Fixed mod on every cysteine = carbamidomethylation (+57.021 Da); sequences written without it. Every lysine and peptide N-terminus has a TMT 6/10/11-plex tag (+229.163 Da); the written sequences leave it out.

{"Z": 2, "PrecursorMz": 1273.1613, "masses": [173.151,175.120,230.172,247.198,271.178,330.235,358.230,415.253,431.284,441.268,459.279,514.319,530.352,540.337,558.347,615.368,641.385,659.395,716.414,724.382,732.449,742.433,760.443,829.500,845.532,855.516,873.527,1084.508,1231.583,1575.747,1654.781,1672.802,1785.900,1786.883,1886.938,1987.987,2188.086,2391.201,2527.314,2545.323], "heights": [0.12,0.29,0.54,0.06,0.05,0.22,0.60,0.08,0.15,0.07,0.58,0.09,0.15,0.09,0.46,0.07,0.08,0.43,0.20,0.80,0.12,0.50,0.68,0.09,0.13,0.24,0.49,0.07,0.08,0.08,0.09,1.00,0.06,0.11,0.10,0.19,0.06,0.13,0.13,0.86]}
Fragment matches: 175.12 = y1+, 724.38 = y6+, 1084.51 = y10+, 1231.58 = y11+, 1575.75 = y15+, 1672.80 = y16+, 1785.90 = y17+, 1886.94 = y18+, 1987.99 = y19+, 2188.09 = y21+, 358.23 = b1+, 459.28 = b2+, 558.35 = b3+, 659.40 = b4+, 760.44 = b5+, 873.53 = b6+, 271.18 = y2-NH3+, 1654.78 = y16-H2O+, 441.27 = b2-H2O+, 540.34 = b3-H2O+, 641.39 = b4-H2O+, 742.43 = b5-H2O+, 855.52 = b6-H2O+, 330.24 = a1+, 431.28 = a2+, 530.35 = a3+, 732.45 = a5+, 845.53 = a6+, 2545.32 = precursor+, 415.25 = int(VTTL), 230.17 = whole tag
Candidates:
1. QTVTTLPGSSIFSSADSFAMIR (99%)
Mods: only the fixed ones
Formula: C109[13C]4H182N27[15N]O36S
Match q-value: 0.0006
Source protein: CoA transferase subunit B (H16_A1332, Q0KBZ9)
Residues: 72-93
Order not fixed by the main ion series: G8-I11, S13-D16, S17-I21

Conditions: Source organism: Cupriavidus necator H16. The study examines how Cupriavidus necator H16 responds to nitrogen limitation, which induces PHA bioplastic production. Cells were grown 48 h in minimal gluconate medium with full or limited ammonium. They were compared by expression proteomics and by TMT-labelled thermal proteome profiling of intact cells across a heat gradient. The proteins were cleaved with trypsin. The peptides were measured on Q Exactive. The software merged each recognised isotope cluster into one peak at charge 1.